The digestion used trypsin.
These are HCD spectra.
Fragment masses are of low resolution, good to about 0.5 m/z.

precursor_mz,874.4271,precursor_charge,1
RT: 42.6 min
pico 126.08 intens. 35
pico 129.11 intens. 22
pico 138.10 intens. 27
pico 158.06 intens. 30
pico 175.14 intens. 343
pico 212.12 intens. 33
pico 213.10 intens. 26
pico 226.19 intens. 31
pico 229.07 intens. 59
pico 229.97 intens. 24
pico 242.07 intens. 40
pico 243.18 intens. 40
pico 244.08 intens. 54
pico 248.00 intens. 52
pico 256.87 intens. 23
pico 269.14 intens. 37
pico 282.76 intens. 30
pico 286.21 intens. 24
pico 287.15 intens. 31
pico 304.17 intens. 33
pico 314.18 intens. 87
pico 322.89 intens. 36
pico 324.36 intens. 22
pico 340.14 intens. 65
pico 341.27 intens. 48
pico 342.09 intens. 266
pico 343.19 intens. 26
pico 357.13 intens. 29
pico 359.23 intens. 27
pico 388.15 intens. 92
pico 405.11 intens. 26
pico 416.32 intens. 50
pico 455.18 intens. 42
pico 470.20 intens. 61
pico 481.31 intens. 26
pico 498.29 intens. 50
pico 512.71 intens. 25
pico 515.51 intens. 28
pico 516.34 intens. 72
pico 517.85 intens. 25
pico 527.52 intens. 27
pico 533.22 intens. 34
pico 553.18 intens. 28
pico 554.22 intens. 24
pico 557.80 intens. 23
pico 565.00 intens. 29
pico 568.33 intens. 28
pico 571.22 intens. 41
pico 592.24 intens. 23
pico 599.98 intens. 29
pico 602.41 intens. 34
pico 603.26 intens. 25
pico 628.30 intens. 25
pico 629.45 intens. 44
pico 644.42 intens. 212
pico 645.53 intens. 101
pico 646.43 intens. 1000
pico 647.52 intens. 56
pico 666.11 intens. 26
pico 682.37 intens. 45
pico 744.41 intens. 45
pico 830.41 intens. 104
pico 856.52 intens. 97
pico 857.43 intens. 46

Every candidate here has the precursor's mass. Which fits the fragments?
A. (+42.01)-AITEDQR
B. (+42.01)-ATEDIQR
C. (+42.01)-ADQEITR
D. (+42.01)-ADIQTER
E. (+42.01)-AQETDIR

Option D: (+42.01)-ADIQTER. b and y ions with a match: 1 for A, 2 for B, 5 for C, 9 for D and 2 for E.

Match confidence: almost certain, 99%
Ion assignments: y5 = 646.43 | y1 = 175.14 | b3 = 342.09 | prec-H2O = 856.52 | y3-NH3 = 388.15 | a3 = 314.18 | y5 M+1 = 647.52